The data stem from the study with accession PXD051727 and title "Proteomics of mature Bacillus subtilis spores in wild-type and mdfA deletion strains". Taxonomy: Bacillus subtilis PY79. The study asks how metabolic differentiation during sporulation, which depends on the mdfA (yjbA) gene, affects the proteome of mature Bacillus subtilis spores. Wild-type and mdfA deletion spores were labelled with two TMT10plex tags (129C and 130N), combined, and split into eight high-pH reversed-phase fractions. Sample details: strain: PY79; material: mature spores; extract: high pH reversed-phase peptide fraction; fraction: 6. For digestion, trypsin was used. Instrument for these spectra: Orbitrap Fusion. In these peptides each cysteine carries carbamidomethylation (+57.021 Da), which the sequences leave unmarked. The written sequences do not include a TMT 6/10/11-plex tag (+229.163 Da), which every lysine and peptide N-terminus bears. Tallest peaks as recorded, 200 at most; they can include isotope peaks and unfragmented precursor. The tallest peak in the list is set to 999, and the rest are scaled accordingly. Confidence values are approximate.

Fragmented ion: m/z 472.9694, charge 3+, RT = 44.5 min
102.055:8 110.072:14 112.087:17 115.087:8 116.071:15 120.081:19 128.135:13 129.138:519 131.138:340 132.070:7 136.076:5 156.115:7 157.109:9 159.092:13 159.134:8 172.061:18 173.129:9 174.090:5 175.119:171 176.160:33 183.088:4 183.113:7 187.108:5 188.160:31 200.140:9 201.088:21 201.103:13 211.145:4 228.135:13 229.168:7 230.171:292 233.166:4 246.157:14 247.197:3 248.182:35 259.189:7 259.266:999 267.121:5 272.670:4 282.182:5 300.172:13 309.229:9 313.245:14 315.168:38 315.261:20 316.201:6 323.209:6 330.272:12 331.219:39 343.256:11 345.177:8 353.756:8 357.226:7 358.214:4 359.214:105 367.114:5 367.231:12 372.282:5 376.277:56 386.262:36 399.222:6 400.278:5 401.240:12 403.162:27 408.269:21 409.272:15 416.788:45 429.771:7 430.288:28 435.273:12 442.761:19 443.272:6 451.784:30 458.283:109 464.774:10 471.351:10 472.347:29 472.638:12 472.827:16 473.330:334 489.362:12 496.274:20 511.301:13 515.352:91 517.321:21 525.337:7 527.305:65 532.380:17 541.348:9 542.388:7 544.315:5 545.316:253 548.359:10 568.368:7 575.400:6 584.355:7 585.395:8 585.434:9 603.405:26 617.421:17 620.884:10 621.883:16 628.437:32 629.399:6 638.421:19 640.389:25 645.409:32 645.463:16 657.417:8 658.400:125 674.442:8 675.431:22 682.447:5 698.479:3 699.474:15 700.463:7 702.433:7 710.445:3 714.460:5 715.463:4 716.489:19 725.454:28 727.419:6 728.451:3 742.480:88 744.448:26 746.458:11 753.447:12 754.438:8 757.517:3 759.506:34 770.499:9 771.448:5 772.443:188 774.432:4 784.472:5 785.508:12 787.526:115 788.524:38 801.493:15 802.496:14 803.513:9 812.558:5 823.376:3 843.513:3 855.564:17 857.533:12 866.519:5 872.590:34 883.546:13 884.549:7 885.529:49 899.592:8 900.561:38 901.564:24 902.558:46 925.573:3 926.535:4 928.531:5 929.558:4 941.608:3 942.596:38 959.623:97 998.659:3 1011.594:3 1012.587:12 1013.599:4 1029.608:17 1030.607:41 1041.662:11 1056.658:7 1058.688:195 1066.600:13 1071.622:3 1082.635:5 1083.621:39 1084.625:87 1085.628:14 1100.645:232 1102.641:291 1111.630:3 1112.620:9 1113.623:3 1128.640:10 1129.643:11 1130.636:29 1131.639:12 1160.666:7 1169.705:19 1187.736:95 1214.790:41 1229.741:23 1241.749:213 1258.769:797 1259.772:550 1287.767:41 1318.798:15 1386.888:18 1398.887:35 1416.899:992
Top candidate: EVSLNIKR 0.99
PTMs: only the fixed ones
Mass error: -0.2 ppm
Matched intensity: 42%
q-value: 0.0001
Species: Bacillus subtilis
Neutral mass: 1415.886 Da
Residues whose order the peaks leave open: none
Matched peaks: {"175.12": "y(1)", "532.38": "y(2)", "645.46": "y(3)", "759.51": "y(4)", "872.59": "y(5)", "959.62": "y(6)", "1058.69": "y(7)", "359.21": "b(1)", "458.28": "b(2)", "545.32": "b(3)", "658.40": "b(4)", "772.44": "b(5)", "885.53": "b(6)", "157.11": "y(1)-H2O", "515.35": "y(2)-NH3", "628.44": "y(3)-NH3", "742.48": "y(4)-NH3", "855.56": "y(5)-NH3", "941.61": "y(6)-H2O", "942.60": "y(6)-NH3", "1041.66": "y(7)-NH3", "527.31": "b(3)-H2O", "640.39": "b(4)-H2O", "754.44": "b(5)-H2O", "331.22": "a(1)", "430.29": "a(2)", "517.32": "a(3)", "744.45": "a(5)", "857.53": "a(6)", "1416.90": "prec", "315.17": "int SLN", "585.40": "int NIK", "698.48": "int LNIK", "102.06": "imm. E", "112.09": "imm. R-NH3", "230.17": "intact tag", "128.14": "reporter", "129.14": "reporter", "131.14": "reporter"}